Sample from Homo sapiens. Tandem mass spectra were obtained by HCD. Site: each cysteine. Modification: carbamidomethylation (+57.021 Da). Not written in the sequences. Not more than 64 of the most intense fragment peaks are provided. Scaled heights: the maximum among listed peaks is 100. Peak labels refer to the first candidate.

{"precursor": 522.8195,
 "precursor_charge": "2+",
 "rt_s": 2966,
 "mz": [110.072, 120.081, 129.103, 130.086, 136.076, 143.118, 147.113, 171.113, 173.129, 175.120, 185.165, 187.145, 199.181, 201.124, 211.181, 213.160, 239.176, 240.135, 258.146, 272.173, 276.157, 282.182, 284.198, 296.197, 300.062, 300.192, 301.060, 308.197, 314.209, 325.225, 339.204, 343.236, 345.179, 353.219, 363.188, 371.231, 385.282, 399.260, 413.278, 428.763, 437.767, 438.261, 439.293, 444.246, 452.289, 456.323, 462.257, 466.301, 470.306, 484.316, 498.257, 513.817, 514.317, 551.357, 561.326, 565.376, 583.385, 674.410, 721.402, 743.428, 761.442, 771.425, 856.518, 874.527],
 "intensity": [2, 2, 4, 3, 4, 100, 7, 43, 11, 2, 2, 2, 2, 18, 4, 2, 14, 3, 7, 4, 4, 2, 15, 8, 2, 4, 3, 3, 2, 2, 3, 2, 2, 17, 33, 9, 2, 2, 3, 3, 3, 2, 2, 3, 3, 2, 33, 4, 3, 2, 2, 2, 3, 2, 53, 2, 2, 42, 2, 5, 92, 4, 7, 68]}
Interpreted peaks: y1-H2O = 129.10, y1-NH3 = 130.09, a2 = 143.12, y1 = 147.11, b2 = 171.11, int. LS-CO = 173.13, int. LV-CO = 185.17, int. LS = 201.12, int. LV = 213.16, y2-H2O = 258.15, y2 = 276.16, int. SLV-H2O = 282.18, b3 = 284.20, int. ILS-H2O = 296.20, int. SLV = 300.19, int. ILS = 314.21, a4 = 343.24, y3-H2O = 345.18, b4-H2O = 353.22, y3 = 363.19, b4 = 371.23, int. SLVV = 399.26, int. LSLV = 413.28, y8-H2O²⁺ = 428.76, y8²⁺ = 437.77, y4-H2O = 444.25, a5 = 456.32, y4 = 462.26, b5-H2O = 466.30, b5 = 484.32, precursor-H2O²⁺ = 513.82, precursor-H2O²⁺ iso1 = 514.32, y5 = 561.33, b6-H2O = 565.38, b6 = 583.39, y6 = 674.41, y7-H2O = 743.43, y7 = 761.44, y8-H2O = 856.52, y8 = 874.53
Candidate peptides:
1) GILSLVVSEK (confidence 99%)
Formula: C47H85N11O15 | Precursor mass error: +1.7 ppm | Intensity explained: 90% | Bonds covered: 8 of 9 | From protein: Tectonin beta-propeller repeat-containing protein 2 (TECPR2, O15040) | Location: 812-821 | Precursor neutral mass: 1043.624 Da